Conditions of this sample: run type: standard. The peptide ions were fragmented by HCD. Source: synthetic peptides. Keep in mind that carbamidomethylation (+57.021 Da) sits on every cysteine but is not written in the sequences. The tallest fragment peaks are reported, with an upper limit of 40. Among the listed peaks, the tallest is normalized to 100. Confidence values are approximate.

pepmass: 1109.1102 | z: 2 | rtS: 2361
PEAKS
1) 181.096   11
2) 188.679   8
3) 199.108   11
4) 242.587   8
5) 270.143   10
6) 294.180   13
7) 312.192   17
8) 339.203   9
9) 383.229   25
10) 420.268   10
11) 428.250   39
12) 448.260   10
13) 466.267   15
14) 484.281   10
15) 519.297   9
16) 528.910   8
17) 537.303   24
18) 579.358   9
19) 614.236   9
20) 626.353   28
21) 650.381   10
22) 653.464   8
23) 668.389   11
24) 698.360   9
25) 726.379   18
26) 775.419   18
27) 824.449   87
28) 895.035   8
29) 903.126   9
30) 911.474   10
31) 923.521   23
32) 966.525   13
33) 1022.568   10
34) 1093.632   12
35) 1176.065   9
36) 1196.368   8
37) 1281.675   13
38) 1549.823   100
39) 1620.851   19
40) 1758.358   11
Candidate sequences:
#1 ITAPTLAPGNSTAVVPTPTPPSK (confidence 99%)
Modified residues: none
Calculated mass: 2216.2052 Da
Mass error: +0.3 ppm
Matched intensity: 76%
Measured neutral mass: 2216.206 Da
Interpreted peaks:
mz,ion
428.250,y4
626.353,y6
824.449,y8
923.521,y9
1022.568,y10
1093.632,y11
1549.823,y16
775.419,y16^2
1620.851,y17
966.525,y20^2
383.229,b4
484.281,b5
668.389,b7
466.267,b5-H2O
579.358,b6-H2O
650.381,b7-H2O
181.096,PT-H2O internal
199.108,PT internal
270.143,TAP internal
294.180,PTL-H2O internal
312.192,PTL internal
339.203,LAPG internal
537.303,PTLAPG internal